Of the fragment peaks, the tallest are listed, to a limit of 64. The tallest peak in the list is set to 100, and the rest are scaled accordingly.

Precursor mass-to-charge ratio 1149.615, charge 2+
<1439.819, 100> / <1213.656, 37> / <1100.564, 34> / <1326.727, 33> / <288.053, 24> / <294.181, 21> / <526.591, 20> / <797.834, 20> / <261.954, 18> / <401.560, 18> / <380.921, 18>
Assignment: QLTDSTGGVLLLTDAFSTAIFK
P(correct): 60%
Other contenders: something else [40%]
Assigned peaks: 1439.819: y13+, 1213.656: y11+, 1100.564: y10+, 1326.727: y12+, 294.181: y2+

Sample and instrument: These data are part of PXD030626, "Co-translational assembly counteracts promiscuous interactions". Biological source: Saccharomyces cerevisiae. Sample details: material: affinity pull-down eluate. The digestion used trypsin. Source instrument: Orbitrap Fusion Lumos. Processing: isotope clusters collapsed and converted to charge 1; other peaks left as measured.